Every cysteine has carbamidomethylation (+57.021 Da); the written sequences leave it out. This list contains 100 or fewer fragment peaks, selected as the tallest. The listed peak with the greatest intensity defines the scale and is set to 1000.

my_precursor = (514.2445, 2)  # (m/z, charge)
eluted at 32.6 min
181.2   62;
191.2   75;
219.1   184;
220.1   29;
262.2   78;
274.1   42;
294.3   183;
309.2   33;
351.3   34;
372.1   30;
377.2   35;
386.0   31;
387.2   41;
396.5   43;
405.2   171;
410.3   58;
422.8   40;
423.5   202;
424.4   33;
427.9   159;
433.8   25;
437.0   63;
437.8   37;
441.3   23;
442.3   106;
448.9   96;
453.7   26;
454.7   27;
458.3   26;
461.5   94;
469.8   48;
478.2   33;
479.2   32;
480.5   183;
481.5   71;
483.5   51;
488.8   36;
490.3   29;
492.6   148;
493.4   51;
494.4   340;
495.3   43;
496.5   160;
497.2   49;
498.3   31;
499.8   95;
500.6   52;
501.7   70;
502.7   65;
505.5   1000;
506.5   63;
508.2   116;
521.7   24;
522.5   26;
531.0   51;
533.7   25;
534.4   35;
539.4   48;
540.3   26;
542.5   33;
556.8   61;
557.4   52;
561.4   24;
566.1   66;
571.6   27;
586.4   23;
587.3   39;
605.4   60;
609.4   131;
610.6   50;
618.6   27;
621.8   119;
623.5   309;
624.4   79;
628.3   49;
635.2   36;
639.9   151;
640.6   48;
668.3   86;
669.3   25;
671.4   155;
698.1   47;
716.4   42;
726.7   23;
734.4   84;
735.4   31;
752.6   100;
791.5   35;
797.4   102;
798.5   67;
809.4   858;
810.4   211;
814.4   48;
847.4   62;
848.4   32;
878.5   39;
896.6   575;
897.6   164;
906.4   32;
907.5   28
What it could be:
* MSGEEAEIR[+6.0201] [0.99]
PTMs: a heavy SILAC label on R9
Formula: C34[13C]6H68N12O17S
Mass error: -0.3 ppm
Explained intensity: 54%
From protein: ATP-dependent RNA helicase A (Dhx9, O70133)
Position in protein: 932-940
Residues whose order the peaks leave open: none
Ions assigned: y1 (181.2), a2 (191.2), b2 (219.1), y2 (294.3), b4 (405.2), y3 (423.5), y3 M+1 (424.4), y8^2+ (448.9), y4 (494.4), y4 M+1 (495.3), precursor-H2O^2+ (505.5), b5 (534.4), y5 (623.5), y5 M+1 (624.4), b7-H2O (716.4), b7 (734.4), y6 (752.6), y7-H2O (791.5), y7 (809.4), y7 M+1 (810.4), b8 (847.4), b8 M+1 (848.4), y8-H2O (878.5), y8 (896.6), y8 M+1 (897.6)

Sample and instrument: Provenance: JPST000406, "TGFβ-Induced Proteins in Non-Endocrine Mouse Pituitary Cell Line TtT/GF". In terms of species, the sample is from Mus musculus. Protease: trypsin. Spectrometer: LTQ Orbitrap. Low-resolution MS/MS; allow 0.5 m/z on fragment masses.